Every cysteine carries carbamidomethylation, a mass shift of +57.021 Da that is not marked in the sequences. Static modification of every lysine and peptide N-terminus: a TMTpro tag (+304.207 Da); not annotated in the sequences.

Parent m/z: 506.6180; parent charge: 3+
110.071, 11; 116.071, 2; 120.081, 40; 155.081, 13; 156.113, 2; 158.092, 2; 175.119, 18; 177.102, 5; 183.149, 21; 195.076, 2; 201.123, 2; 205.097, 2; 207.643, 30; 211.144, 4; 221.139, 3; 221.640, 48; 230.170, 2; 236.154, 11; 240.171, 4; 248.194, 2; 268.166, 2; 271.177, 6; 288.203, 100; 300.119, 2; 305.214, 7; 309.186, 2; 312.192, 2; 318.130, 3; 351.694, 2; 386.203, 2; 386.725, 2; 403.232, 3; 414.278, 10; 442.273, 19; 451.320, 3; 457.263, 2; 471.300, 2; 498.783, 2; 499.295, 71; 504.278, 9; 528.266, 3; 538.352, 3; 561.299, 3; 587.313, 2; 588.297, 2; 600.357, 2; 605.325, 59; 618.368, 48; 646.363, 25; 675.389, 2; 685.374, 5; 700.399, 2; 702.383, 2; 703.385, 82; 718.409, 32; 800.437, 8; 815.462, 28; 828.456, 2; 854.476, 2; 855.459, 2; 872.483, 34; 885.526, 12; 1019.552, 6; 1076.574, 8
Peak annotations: y1 +R at 175.119 | y2 +I at 288.203 | y3 +D at 403.232 | y4 +T at 504.278 | y5 +T at 605.325 | y6 +I at 718.409 | y7 +P at 815.462 | y8 +G at 872.483 | y9 +F at 1019.552 | y10 +G at 1076.574 | b1 +H at 442.273 | b1++ at 221.640 | b2 +G at 499.295 | b3 +F at 646.363 | b4 +G at 703.385 | b5 +P at 800.437 | b6++ +I at 457.263 | y1-NH3 at 158.092 | y2-NH3 at 271.177 | y3-NH3 at 386.203 | y5-H2O at 587.313 | y5-NH3 at 588.297 | y6-H2O at 700.399 | y8-H2O at 854.476 | y8-NH3 at 855.459 | b4-H2O at 685.374 | b7-H2O++ at 498.783 | a1 at 414.278 | a2 at 471.300 | a3 at 618.368 | a4 at 675.389 | internal GP at 155.081 | internal GF-CO at 177.102 | internal PI-CO at 183.149 | internal GF at 205.097 | internal PI at 211.144 | internal GPI at 268.166 | internal TTD-H2O at 300.119 | internal PIT at 312.192 | internal TTD at 318.130 | internal PITTD at 528.266 | imm(H) at 110.071 | imm(F) at 120.081 | cleaved tag at 305.214
Matches: {"HGFGPITTDIR": 0.99}
Modified residues: only the fixed ones
Chemical formula: C62[13C]7H109N17[15N]2O19
Error: -0.1 ppm
Intensity explained: 89%
Bond coverage: 10 of 10
Order not fixed by the main ion series: none

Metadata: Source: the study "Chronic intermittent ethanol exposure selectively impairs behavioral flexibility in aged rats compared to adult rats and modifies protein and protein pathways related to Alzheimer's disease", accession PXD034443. Organism of origin: Rattus norvegicus. Sample conditions: material: hippocampus; time: young adult (8 weeks old at start); tmt mix: ethanol gavage and water gavage rats; fraction: 4. Protease used: trypsin. Mass spectrometer: Q Exactive HF.